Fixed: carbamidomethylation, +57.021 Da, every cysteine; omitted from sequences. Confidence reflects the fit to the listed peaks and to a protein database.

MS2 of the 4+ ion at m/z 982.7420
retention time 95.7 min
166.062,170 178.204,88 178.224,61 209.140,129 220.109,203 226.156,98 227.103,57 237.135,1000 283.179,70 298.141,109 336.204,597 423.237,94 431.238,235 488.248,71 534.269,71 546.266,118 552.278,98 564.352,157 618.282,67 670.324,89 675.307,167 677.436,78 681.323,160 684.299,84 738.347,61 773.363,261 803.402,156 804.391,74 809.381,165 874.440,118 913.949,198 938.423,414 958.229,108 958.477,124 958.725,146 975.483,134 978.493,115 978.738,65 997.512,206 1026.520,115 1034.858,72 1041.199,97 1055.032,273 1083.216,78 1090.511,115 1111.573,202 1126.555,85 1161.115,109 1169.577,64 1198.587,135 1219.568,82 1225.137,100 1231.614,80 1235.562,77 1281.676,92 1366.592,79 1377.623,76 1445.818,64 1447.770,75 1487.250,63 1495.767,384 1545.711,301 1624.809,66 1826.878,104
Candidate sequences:
1. VHVSEEGAEPEAMLQVLGPKPALPAGTEDTAKEDAANR - 99%
Modified residues: none; Formula: C167H271N47O60S; Matched intensity: 78%; Cleavages seen: 26 of 37; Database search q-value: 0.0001; Residues the ladder does not order: V1-H2, P10-A12, P19-K20, P21-L23, P24-A25, G26-T27, A35-R38
Annotated peaks: a2 209.140, int PK 226.156, int EP 227.103, b2 237.135, int GPK 283.179, int AEP 298.141, b3 336.204, b4 423.237, y4 431.238, y9^2+ 488.248, b5-H2O 534.269, y5 546.266, b5 552.278, b12^2+ 618.282, int PEAMLQ 670.324, y6 675.307, b6 681.323, b7 738.347, y15^2+ 773.363, y7 803.402, b8 809.381, y8 874.440, y18^2+ 913.949, b9 938.423, y9 975.483, parent-NH3^4+ 978.493, parent-NH3^4+ iso1 978.738, y29^3+ 997.512, y20^2+ 1026.520, y21^2+ 1055.032, y32^3+ 1083.216, y10 1090.511, y22^2+ 1111.573, y23^2+ 1161.115, y11 1219.568, y24^2+ 1225.137, b12 1235.562, y25^2+ 1281.676, b13 1366.592, y13 1377.623, y29-NH3^2+ 1487.250, y29^2+ 1495.767, y15 1545.711, y18 1826.878

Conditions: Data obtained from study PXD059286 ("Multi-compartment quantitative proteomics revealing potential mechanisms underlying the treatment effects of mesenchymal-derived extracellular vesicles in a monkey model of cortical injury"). The analysed material came from Macaca mulatta. Conditions of this sample: material: depleted plasma; health: cortical injury of primary motor cortex; time: 14 days after injury (before second infusion). Enzyme: trypsin. Fragment spectra were generated by HCD and measured on Orbitrap Fusion Lumos.